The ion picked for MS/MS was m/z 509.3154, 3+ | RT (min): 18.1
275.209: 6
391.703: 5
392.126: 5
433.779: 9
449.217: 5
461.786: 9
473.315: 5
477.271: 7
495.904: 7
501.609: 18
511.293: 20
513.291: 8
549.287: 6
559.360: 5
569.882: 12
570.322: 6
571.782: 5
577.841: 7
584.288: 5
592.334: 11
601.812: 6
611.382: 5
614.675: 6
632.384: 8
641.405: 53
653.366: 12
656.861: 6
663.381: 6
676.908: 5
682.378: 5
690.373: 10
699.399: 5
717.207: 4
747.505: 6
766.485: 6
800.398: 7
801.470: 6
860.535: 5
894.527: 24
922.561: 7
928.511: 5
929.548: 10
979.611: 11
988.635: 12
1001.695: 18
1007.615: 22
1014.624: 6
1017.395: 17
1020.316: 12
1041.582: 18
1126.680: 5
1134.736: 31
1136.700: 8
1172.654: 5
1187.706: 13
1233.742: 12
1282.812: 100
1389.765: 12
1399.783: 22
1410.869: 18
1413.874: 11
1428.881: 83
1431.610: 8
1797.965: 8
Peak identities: 275.209 = y2 +KK; 766.485 = y6; 1134.736 = y9 +IVR; 641.405 = y10^2+ +F; 1428.881 = y11 +F; 513.291 = b8^2+; 559.360 = y9-NH3^2+; 1233.742 = b10-H2O
Leading candidate: PFFIVRHQLLKK (99%)
Molecular formula: C75H120N20O14; Precursor error: -3.2 ppm; Bond coverage: 6 of 11; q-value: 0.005; Source protein: Cytochrome c oxidase subunit 7C, mitochondrial (Cox7c, P17665); Organism: Mus musculus

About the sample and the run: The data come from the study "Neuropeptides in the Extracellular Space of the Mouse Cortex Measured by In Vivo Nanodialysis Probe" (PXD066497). The sample analysed here came from Mus musculus. Sample preparation did not include digestion with a protease. Run on timsTOF Pro.